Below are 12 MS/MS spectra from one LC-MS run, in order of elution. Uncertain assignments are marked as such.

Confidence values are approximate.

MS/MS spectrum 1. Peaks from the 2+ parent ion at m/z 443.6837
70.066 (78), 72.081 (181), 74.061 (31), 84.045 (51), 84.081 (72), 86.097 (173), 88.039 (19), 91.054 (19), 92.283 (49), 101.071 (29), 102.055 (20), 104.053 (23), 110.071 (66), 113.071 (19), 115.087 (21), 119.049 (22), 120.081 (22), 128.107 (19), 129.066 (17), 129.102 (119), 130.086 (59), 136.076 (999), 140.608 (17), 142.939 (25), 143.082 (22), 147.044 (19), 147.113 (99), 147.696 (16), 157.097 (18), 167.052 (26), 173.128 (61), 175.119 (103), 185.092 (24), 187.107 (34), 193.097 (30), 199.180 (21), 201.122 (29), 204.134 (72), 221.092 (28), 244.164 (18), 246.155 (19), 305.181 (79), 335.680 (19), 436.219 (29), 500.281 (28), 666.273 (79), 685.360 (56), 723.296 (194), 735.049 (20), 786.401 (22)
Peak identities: 136.076 is imm. Y | 723.296 is y7 | 129.102 is y1-H2O | 147.113 is y1 | 666.273 is y6 | 305.181 is y3 | 84.081 is imm. K-NH3 | 204.134 is y2 | 130.086 is y1-NH3 | 187.107 is y2-NH3 | 74.061 is imm. T | 193.097 is a2 | 436.219 is y4 | 221.092 is b2 | 104.053 is imm. M | 88.039 is imm. D
Best hit: YGDDMTGK
Probability: 0.99
PTMs: none; Precursor error: -1.1 ppm; Measured neutral mass: 885.353 Da

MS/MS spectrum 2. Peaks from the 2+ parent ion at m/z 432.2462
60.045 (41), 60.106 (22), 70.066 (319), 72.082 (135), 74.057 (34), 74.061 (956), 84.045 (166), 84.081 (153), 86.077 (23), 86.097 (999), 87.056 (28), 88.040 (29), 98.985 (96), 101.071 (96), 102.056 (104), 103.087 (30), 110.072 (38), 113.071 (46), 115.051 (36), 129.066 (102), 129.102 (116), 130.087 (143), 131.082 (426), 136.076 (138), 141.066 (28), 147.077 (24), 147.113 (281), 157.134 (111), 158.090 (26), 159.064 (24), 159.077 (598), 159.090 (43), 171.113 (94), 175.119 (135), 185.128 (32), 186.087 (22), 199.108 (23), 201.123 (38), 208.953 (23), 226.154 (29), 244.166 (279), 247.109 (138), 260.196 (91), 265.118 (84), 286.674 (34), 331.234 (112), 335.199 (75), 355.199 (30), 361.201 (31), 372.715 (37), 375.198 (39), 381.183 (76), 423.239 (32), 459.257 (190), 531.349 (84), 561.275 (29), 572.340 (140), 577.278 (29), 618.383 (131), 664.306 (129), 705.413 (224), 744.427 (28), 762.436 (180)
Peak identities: 86.097 is imm. L/I | 74.061 is a1 | 159.077 is b2 | 131.082 is a2 | 147.113 is y1 | 705.413 is y7 | 762.436 is y8 | 84.081 is imm. K-NH3 | 130.087 is y1-NH3 | 618.383 is y6 | 129.102 is y1-H2O | 331.234 is y3 | 157.134 is internal-IA-CO | 260.196 is y2 | 531.349 is y5 | 60.045 is imm. S | 201.123 is internal-SI | 372.715 is y8-H2O²⁺ | 185.128 is internal-IA | 423.239 is precursor-H2O²⁺ | 141.066 is b2-H2O | 744.427 is y8-H2O
Best hit: TGSSSIAIK
Probability: 0.99
PTMs: none; Precursor error: +2.1 ppm; Measured neutral mass: 862.478 Da

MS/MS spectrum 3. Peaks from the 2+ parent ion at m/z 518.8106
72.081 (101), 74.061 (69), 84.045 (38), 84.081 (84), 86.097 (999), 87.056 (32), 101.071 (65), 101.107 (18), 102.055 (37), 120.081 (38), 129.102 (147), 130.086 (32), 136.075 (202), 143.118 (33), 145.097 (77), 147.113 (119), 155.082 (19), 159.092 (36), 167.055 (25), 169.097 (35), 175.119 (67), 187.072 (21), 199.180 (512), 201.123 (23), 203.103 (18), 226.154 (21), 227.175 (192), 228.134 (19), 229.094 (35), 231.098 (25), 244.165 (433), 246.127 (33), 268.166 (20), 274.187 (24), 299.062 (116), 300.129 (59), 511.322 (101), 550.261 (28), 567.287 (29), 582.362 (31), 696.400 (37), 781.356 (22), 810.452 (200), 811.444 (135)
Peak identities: 86.097 is imm. L/I | 199.180 is a2 | 244.165 is y2 | 810.452 is y8 | 227.175 is b2 | 129.102 is y1-H2O | 147.113 is y1 | 72.081 is imm. V | 511.322 is y5 | 84.081 is imm. K-NH3 | 300.129 is internal-NNA | 696.400 is y7 | 169.097 is internal-AP | 229.094 is internal-NN | 87.056 is imm. N | 130.086 is y1-NH3 | 582.362 is y6 | 226.154 is y2-H2O | 268.166 is internal-PAV | 228.134 is internal-LN | 101.107 is imm. K
Best hit: LLNNAPAVPK
Probability: 0.99
PTMs: none; Precursor error: -1.0 ppm; Measured neutral mass: 1035.607 Da

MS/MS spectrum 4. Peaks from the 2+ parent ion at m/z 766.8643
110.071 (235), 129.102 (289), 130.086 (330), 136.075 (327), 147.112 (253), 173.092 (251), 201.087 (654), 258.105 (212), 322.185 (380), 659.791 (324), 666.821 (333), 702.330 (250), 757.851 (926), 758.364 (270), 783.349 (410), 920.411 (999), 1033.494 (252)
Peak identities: 920.411 is y8 | 757.851 is precursor-H2O²⁺ | 201.087 is b2 | 783.349 is y7 | 666.821 is y12²⁺ | 130.086 is y1-NH3 | 136.075 is imm. Y | 129.102 is y1-H2O | 147.112 is y1 | 1033.494 is y9 | 173.092 is a2 | 702.330 is y13²⁺ | 110.071 is imm. H
Best hit: EALGEIHGAEESYK
Probability: 0.90
PTMs: none; Precursor error: -0.9 ppm; Measured neutral mass: 1531.714 Da

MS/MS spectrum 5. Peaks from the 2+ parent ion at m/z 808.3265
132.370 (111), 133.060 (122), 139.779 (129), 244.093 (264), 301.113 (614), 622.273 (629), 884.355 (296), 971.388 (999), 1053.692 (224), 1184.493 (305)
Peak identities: 971.388 is y9 | 622.273 is y6 | 301.113 is b3 | 1184.493 is y11 | 884.355 is y8 | 244.093 is b2
Best hit: DQGMNVSMMGDSTSR
Probability: 0.90
PTMs: none; Precursor error: -3.2 ppm; Measured neutral mass: 1614.638 Da

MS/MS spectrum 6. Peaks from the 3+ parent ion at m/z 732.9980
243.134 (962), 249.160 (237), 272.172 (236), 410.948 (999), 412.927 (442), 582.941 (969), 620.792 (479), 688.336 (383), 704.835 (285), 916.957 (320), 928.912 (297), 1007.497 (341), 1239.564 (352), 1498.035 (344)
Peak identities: 243.134 is b2 | 1239.564 is y10
Best hit: IEVDM[Oxidation]DAPAPTSWHNPNMR
Probability: 0.55
Other contenders: another sequence or form, probability 0.45
Measured neutral mass: 2195.972 Da

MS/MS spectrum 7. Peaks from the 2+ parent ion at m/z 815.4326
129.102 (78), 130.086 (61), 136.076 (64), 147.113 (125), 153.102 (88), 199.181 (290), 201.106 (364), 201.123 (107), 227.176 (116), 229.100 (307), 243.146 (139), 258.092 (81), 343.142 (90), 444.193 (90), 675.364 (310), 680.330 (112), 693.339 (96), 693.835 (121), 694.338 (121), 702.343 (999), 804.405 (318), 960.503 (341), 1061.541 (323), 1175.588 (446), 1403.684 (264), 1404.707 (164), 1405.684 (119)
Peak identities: 702.343 is y14²⁺ | 1175.588 is y12 | 201.106 is internal-PM-CO | 960.503 is y10 | 1061.541 is y11 | 804.405 is y8 | 675.364 is y7 | 229.100 is internal-PM | 199.181 is a2 | 1403.684 is y14 | 147.113 is y1 | 694.338 is y14-NH3²⁺+i | 693.835 is y14-NH3²⁺ | 227.176 is b2 | 693.339 is y14-H2O²⁺ | 444.193 is internal-PMNT | 343.142 is internal-PMN | 129.102 is y1-H2O | 130.086 is y1-NH3
Best hit: ILPMNTGVEGGETAIK
Probability: 0.90
PTMs: none; Precursor error: +3.9 ppm; Measured neutral mass: 1628.851 Da

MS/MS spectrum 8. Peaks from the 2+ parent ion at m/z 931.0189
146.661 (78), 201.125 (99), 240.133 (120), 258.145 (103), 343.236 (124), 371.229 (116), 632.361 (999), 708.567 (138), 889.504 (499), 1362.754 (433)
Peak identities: 632.361 is y6 | 889.504 is y9 | 1362.754 is y14 | 343.236 is a4 | 240.133 is b3-H2O | 371.229 is b4 | 258.145 is b3 | 201.125 is b2
Best hit: VTGLQTTTGISGIPTSTVK
Probability: 0.90
PTMs: none; Precursor error: +1.5 ppm; Measured neutral mass: 1860.023 Da

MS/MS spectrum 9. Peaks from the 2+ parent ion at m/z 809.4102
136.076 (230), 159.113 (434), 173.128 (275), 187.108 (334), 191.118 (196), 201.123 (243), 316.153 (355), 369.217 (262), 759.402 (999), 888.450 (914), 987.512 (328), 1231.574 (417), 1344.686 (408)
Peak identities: 759.402 is y7 | 888.450 is y8 | 159.113 is a2 | 1231.574 is y11 | 1344.686 is y12 | 187.108 is b2 | 987.512 is y9 | 173.128 is internal-SI-CO | 369.217 is b4-H2O | 201.123 is internal-SI
Best hit: SVSIDEVEPAAEIMK
Probability: 0.90
PTMs: none; Precursor error: +5.6 ppm; Measured neutral mass: 1616.806 Da

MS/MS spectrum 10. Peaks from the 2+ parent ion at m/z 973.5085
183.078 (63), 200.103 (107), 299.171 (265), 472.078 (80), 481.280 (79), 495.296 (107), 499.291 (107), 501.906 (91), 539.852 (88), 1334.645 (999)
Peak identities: 1334.645 is y14 | 299.171 is b3 | 200.103 is b2 | 499.291 is b5 | 481.280 is b5-H2O | 183.078 is b2-NH3
Best hit: AQVVTIPGAGFGPGGEGYLR
Probability: 0.60
Other contenders: another sequence or form, probability 0.40
Measured neutral mass: 1945.002 Da

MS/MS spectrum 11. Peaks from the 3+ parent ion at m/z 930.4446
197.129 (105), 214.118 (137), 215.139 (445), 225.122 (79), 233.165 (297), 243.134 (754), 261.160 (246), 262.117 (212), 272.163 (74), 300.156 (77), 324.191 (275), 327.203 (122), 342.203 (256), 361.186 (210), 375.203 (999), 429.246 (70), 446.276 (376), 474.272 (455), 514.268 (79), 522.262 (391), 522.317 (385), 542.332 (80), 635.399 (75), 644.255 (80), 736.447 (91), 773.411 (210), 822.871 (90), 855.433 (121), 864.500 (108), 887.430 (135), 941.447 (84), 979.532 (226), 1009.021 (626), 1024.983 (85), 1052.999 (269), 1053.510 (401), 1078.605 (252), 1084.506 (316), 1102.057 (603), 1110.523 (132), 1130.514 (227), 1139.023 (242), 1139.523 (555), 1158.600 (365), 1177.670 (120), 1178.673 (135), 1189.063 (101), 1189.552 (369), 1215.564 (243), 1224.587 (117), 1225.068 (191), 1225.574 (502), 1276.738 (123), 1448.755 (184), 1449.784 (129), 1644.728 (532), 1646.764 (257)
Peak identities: 243.134 is b2 | 1644.728 is y15 | 215.139 is a2 | 522.262 is y4 | 1084.506 is y10 | 324.191 is b3-H2O | 1052.999 is y20²⁺ | 342.203 is b3 | 1215.564 is y11 | 887.430 is y26³⁺ | 855.433 is y7 | 1224.587 is y24²⁺ | 1189.063 is y23²⁺ | 822.871 is y15²⁺ | 225.122 is b2-H2O | 272.163 is internal-VAT
Best hit: ELVATGNGGAFKPGFQMGGDFSVPSYR
Probability: 0.90
PTMs: none; Precursor error: -5.7 ppm; Measured neutral mass: 2788.312 Da
Another precursor seems to contribute: IFNVIGEPVDEQGDVVVDQTLPIHR, 3+, precursor 930.49. Ions: 261.160 is b2 | 375.203 is b3 | 474.272 is b4 | 522.317 is y4 | 635.399 is y5 | 736.447 is y6 | 864.500 is y7 | 979.532 is y8 | 1078.605 is y9 | 1177.670 is y10 | 1276.738 is y11

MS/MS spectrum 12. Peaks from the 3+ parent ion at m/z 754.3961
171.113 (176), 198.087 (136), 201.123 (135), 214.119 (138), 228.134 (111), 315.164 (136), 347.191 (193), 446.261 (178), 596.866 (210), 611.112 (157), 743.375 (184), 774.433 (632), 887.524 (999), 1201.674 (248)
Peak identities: 887.524 is y8 | 774.433 is y7 | 1201.674 is y11 | 347.191 is y3 | 446.261 is y4 | 171.113 is b2 | 214.119 is internal-NV | 315.164 is b4 | 201.123 is internal-TV | 228.134 is b3
Best hit: AVGSSQNVSMVNTVLNTIVAEK
Probability: 0.90
PTMs: none; Precursor error: -3.0 ppm; Measured neutral mass: 2260.166 Da

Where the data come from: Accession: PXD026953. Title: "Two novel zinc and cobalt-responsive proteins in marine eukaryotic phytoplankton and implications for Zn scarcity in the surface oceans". The study asks how marine diatoms respond at the proteome level to scarce zinc and cobalt, and identifies two Zn/Co responsive proteins (ZCRP-A and ZCRP-B). In this dataset, Thalassiosira pseudonana cultures grown with added zinc (no cobalt) or with a range of added cobalt (no zinc) were analysed by label-free global proteomics. Sample details: organism: Thalassiosira pseudonana; strain: CCMP1335; material: whole cells; treatment: zinc added (no cobalt); time: log phase; medium: EDTA-buffered trace metal seawater medium. Digestion of the proteins employed trypsin. The experiment used Q Exactive as its mass spectrometer.